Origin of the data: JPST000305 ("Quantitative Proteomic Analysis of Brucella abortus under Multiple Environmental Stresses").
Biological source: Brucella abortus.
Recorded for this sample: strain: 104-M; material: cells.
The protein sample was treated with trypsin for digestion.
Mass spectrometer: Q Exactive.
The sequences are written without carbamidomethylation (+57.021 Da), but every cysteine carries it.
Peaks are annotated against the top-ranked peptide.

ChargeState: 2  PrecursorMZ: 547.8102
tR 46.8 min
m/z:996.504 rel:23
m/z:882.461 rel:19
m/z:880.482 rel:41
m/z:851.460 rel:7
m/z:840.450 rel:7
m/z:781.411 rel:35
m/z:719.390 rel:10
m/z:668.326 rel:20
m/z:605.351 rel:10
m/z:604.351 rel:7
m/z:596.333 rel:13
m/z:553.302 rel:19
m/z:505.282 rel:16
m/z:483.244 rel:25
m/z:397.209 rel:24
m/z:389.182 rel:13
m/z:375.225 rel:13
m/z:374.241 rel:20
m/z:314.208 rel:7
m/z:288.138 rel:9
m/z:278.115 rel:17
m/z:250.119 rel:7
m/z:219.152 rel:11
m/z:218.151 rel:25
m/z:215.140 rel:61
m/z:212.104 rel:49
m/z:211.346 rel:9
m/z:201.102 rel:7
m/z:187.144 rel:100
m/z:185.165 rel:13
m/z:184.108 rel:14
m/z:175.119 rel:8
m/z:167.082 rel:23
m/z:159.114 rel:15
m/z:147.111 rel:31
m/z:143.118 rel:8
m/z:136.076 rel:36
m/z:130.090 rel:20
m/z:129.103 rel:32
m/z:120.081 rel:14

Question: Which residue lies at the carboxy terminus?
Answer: Lysine, written K.

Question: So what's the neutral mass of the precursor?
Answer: The expression (m/z − 1.00728) × 2 evaluates to 1093.606 Da.

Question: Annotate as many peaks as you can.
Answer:
147.111	y1
397.209	y3
553.302	y5
668.326	y6
781.411	y7
880.482	y8
215.140	b2
314.208	b3
129.103	y1-H2O
187.144	a2
136.076	imm(Y)

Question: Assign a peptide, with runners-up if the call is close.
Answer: TLVIDGVSYK (confidence 99%)